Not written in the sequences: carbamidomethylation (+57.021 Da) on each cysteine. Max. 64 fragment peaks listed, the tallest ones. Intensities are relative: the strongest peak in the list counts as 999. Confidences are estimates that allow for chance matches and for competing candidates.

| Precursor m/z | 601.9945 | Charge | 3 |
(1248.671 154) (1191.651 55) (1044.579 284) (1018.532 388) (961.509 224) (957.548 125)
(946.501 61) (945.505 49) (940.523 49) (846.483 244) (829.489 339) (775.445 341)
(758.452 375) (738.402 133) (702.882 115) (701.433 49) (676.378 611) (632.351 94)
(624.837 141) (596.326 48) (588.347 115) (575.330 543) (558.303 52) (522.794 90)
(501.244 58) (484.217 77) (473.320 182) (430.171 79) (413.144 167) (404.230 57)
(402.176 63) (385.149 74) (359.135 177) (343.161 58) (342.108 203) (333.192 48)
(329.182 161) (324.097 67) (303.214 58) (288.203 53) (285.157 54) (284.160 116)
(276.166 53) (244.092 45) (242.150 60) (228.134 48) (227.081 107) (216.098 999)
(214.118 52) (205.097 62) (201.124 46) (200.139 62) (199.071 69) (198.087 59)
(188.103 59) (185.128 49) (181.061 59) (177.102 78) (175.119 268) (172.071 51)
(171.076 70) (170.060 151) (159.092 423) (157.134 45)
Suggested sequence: TNIAGVGFSQAGLDAVKR
Estimated confidence: near certain
Modified residues: none
Elemental formula: C78H130N24O25
Calculated mass: 1802.9639 Da
Mass error: -1.2 ppm
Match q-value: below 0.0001
Protein match: Acyl-CoA dehydrogenase family protein (SPO0774, Q5LVC8)
Protein's organism: Ruegeria pomeroyi
Neutral mass: 1802.962 Da
Annotated peaks:
216.098: b2
758.452: y7
829.489: y8
1044.579: y10
175.119: y1
473.320: y4
329.182: b3
1248.671: y12
624.837: y12++
738.402: y15++
957.548: y9
588.347: y5
702.882: y14++
522.794: y10++
177.102: int(GF-CO)
199.071: b2-NH3
200.139: int(NI-CO)
205.097: int(GF)
242.150: int(IAG)
198.087: b2-H2O
188.103: a2
303.214: y2
1191.651: y11
285.157: int(AGVG)
214.118: int(GVG)
185.128: int(IA)
701.433: y6
940.523: y9-NH3
228.134: int(NI)
596.326: y11++
157.134: int(IA-CO)
Probable second peptide in the scan: WGDAVTPGFVR, 2+, precursor 602.81. Ions: b3 359.135, b4 430.171, y5 575.330, y6 676.378, y7 775.445, y8 846.483, y9 961.509, y10 1018.532

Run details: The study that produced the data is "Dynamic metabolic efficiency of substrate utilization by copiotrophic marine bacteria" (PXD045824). The study's record names Alteromonas macleodii and Ruegeria pomeroyi DSS-3. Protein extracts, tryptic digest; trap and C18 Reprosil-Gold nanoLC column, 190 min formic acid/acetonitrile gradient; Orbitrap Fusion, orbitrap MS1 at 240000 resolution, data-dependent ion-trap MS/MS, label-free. The sample: strain: DSS-3; material: cells; medium: glucose + acetate. Proteins were proteolysed with trypsin. MS instrument: Orbitrap Fusion.